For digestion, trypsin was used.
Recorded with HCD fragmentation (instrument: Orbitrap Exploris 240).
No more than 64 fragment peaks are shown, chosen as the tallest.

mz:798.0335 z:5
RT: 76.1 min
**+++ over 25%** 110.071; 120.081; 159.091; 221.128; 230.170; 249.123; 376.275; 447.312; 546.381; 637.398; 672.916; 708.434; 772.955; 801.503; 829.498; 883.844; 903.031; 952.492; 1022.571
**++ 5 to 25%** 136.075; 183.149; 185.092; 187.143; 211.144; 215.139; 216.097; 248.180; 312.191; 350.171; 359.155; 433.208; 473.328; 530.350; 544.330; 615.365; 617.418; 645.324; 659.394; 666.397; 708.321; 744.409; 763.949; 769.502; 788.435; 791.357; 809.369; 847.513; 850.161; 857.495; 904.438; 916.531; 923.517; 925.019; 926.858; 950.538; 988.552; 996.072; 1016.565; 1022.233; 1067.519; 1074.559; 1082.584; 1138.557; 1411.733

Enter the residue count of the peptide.
Residues: 30.

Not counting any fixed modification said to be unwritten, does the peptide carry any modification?
Yes (a TMT 6/10/11-plex tag on K15, a TMT 6/10/11-plex tag on K23 and a TMT 6/10/11-plex tag on K30).

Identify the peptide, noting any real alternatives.
TFTTQETITNAETAK(+229.16)EWFLEAAK(+229.16)DPSAVAK(+229.16) [firm, 99%]

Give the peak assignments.
120.081 (immonium F), 159.091 (immonium W), 185.092 (int PS), 187.143 (int TI-CO), 215.139 (int TI), 216.097 (int TN), 221.128 (a2), 230.170 (intact tag), 249.123 (b2), 350.171 (b3), 359.155 (int TQE), 376.275 (y1), 433.208 (b4-H2O), 447.312 (y2), 530.350 (int TAK(+229.16)), 544.330 (int AK(+229.16)D), 546.381 (y3), 615.365 (int AAK(+229.16)D), 617.418 (y4), 637.398 (y8++), 659.394 (int ETAK(+229.16)), 672.916 (y9++), 708.321 (b6), 708.434 (y10++), 763.949 (y11-H2O++), 772.955 (y11++), 791.357 (b7-H2O), 801.503 (y6), 809.369 (b7), 829.498 (y12++), 850.161 (y17+++), 883.844 (y18+++), 903.031 (y13++), 904.438 (b8-H2O), 916.531 (y7), 926.858 (y19+++), 950.538 (y20+++), 988.552 (y21+++), 996.072 (y14++), 1022.233 (y22+++), 1022.571 (y22+++ 13C)

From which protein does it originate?
Glucose-6-phosphate isomerase (Gpi, P06745), residues 212 to 241 (other genes whose proteins hold it: 1).

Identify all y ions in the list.
y1, y2, y3, y4, y6, y7, y8, y9, y10, y11, y12, y13, y14, y17, y18, y19, y20, y21 and y22.

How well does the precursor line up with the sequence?
The calculated m/z is 798.0331, so the error is +0.5 ppm.